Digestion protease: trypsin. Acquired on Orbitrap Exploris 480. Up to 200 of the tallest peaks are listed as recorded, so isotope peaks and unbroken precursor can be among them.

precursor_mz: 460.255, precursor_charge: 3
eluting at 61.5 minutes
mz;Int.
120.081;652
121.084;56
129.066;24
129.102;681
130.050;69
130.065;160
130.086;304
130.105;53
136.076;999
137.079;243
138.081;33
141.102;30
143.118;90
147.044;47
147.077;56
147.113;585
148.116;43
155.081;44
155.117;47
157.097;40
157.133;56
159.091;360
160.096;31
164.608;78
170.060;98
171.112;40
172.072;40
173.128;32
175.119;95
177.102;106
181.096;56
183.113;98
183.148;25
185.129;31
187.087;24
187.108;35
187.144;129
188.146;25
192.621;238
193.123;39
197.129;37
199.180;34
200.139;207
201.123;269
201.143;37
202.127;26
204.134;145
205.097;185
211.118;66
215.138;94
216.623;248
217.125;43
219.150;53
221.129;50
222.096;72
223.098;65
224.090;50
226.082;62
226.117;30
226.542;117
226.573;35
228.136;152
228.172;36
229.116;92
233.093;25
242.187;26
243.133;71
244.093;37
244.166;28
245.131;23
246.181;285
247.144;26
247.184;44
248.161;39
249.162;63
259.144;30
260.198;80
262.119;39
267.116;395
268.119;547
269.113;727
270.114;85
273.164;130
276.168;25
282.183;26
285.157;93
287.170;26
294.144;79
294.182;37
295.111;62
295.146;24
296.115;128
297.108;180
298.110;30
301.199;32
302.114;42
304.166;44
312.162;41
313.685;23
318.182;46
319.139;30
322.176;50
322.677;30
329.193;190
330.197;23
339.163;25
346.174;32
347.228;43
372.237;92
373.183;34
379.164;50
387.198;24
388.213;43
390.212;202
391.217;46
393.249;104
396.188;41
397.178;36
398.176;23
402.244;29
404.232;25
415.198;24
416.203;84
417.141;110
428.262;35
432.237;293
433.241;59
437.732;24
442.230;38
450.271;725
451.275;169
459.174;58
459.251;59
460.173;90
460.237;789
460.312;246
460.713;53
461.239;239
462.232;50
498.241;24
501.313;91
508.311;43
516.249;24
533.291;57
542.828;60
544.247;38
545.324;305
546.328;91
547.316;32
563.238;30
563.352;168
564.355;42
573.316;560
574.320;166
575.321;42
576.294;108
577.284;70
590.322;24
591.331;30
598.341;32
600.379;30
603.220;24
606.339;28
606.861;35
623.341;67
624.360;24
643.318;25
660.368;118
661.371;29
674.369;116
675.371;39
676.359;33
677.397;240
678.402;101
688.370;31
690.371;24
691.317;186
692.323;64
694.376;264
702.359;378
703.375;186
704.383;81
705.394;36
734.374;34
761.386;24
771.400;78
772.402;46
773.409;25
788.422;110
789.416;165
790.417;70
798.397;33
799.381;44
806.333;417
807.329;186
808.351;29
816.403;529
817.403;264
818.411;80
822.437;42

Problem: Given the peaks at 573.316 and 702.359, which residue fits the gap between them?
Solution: Delta = 129.043; match: glutamate (E) (residue mass 129.043).

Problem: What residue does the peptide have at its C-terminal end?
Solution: Lysine [K].

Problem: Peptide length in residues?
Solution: 12 residues long.

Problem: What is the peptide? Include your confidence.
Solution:
* ARTMLENIGFVK | 99%

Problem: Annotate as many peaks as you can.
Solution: y1+ (147.113); y2+ (246.181); y3+ (393.249); y3++ (197.129); y4+ (450.271); y5+ (563.352); y5++ (282.183); y6+ (677.397); b3+ (329.193); b5+ (573.316); b6+ (702.359); b7+ (816.403); y1-H2O+ (129.102); y1-NH3+ (130.086); y2-H2O+ (228.172); y6-NH3+ (660.368); y7-H2O+ (788.422); y7-NH3+ (789.416); b2-NH3+ (211.118); b3-NH3+ (312.162); b7-H2O+ (798.397); b7-NH3+ (799.381); a3+ (301.199); a5+ (545.324); a6+ (674.369); int(NIG) (285.157); int(GFV) (304.166); int(IGF) (318.182); imm. F (120.081); imm. F 13C (121.084); y1+ 13C (148.116); y2+ 13C (247.184); b3+ 13C (330.197); y4+ 13C (451.275); a5+ 13C (546.328); y5+ 13C (564.355); b5+ 13C (574.320); b5+ 13C2 (575.321); y6-NH3+ 13C (661.371); a6+ 13C (675.371); y6+ 13C (678.402); y7-NH3+ 13C (790.417); b7+ 13C (817.403); b7+ 13C2 (818.411)

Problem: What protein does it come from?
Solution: Dihydrolipoyl dehydrogenase (Ferpe_0825, H9UBP8), residues 376 to 387.

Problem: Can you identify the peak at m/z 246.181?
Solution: Peak at m/z 246.181, assigned y2+: the last 2 residues (VK), charge 1+.

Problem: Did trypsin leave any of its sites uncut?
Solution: Yes, 1: after R2.